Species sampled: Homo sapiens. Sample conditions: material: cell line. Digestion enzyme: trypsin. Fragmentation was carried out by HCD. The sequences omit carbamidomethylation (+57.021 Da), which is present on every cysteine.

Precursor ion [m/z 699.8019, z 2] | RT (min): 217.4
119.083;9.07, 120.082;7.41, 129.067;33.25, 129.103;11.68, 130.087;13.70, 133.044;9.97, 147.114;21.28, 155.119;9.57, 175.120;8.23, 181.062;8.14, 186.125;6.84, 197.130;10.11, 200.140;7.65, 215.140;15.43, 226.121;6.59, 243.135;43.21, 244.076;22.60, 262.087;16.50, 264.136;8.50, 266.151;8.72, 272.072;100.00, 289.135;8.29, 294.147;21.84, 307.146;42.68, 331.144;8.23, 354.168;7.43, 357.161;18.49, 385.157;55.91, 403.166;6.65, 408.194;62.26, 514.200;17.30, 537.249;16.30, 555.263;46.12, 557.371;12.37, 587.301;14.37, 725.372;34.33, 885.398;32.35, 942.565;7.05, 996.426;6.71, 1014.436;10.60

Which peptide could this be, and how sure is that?
[-17.0265]-QCLECGLFTCK
Probability: 99%

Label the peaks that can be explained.
y(1)+ 147.11
y(2)+ 307.15
y(3)+ 408.19
y(4)+ 555.26
y(6)+ 725.37
y(7)+ 885.40
y(8)+ 1014.44
b(2)+ 272.07
b(3)+ 385.16
b(4)+ 514.20
y(1)-H2O+ 129.10
y(1)-NH3+ 130.09
y(2)-H2O+ 289.14
y(4)-H2O+ 537.25
y(8)-H2O+ 996.43
a(2)+ 244.08
a(3)+ 357.16
int. LE-CO 215.14
int. LE 243.14
int. TC 262.09
int. CGL 331.14
int. CLE 403.17
imm F 120.08
imm C(cam) 133.04

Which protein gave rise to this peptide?
Melanophilin (MLPH, Q9BV36), residues 80 to 90.

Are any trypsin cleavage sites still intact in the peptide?
No missed cleavages.

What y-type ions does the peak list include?
y1, y2, y3, y4, y6, y7 and y8.

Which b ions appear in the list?
b2, b3 and b4.